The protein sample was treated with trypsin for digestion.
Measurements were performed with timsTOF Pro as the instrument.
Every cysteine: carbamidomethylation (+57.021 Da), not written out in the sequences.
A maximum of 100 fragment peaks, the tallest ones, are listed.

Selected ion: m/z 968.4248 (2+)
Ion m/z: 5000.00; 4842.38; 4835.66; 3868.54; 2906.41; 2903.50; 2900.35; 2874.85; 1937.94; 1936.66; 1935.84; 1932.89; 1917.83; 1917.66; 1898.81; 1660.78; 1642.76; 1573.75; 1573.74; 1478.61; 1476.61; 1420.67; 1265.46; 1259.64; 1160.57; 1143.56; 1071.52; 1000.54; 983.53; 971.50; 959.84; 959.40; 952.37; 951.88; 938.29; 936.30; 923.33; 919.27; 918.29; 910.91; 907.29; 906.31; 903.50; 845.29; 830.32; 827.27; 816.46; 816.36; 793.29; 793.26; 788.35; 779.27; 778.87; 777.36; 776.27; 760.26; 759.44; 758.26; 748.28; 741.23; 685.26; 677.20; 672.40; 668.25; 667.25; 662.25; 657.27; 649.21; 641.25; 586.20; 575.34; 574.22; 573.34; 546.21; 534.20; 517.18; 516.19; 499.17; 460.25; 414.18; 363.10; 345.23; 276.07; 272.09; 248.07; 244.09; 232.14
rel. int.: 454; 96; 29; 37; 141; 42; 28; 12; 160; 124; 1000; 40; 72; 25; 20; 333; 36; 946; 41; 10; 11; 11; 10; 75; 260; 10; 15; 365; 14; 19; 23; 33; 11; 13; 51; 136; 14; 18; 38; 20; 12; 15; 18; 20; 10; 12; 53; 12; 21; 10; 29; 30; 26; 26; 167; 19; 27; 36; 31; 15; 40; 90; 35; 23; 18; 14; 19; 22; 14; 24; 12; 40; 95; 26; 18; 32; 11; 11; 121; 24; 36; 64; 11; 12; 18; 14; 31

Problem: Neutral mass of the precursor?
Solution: The m/z less the proton mass (1.00728), all multiplied by 2, is 1934.835 Da.

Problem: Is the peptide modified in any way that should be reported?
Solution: No, nothing to report.

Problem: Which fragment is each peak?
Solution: y2 at 232.14; y9 at 903.50; y10 at 1000.54; y11 at 1160.57; y12 at 1259.64; y15 at 1573.75; y16 at 1660.78; y17++ at 910.91; b2 at 276.07; b3 at 363.10; b5 at 517.18; b6 at 677.20; b7 at 776.27; b8 at 936.30; y10-NH3 at 983.53; y11-NH3 at 1143.56; y15-NH3++ at 778.87; y16-H2O at 1642.76; b5-H2O at 499.17; b7-H2O at 758.26; b8-H2O at 918.29; a2 at 248.07; a7 at 748.28; precursor at 1935.84; internal PGCV at 414.18; internal PGCVC at 574.22

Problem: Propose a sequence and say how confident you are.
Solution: DCSPGCVCPTGSVIDVGR (0.99)

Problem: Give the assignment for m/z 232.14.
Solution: Ion y2 is the peak at m/z 232.14: the last 2 residues (GR), charge 1+.

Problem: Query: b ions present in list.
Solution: b2, b3, b5, b6, b7 and b8.

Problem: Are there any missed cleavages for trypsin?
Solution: None present.